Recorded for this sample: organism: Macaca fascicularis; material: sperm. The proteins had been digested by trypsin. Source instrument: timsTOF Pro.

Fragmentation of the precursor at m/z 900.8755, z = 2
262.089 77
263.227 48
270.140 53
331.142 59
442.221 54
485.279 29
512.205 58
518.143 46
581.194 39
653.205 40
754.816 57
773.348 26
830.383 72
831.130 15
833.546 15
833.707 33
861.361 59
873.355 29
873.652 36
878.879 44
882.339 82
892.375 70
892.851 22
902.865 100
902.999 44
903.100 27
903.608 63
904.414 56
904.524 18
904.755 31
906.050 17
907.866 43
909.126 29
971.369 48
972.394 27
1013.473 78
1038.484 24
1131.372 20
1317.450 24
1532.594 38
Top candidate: TC(cam)VADESHAGC(cam)EKSLH, probability 55%
Annotation:
262.089 77 b2
263.227 48 ?
270.140 53 ?
331.142 59 int. C(cam)VA
442.221 54 ?
485.279 29 ?
512.205 58 ?
518.143 46 ?
581.194 39 ?
653.205 40 ?
754.816 57 ?
773.348 26 y6
830.383 72 y7
831.130 15 ?
833.546 15 ?
833.707 33 ?
861.361 59 ?
873.355 29 ?
873.652 36 ?
878.879 44 ?
882.339 82 b8-H2O
892.375 70 prec-NH3++
892.851 22 ?
902.865 100 ?
902.999 44 ?
903.100 27 ?
903.608 63 ?
904.414 56 ?
904.524 18 ?
904.755 31 ?
906.050 17 ?
907.866 43 ?
909.126 29 ?
971.369 48 b9
972.394 27 ?
1013.473 78 ?
1038.484 24 y9
1131.372 20 ?
1317.450 24 ?
1532.594 38 b14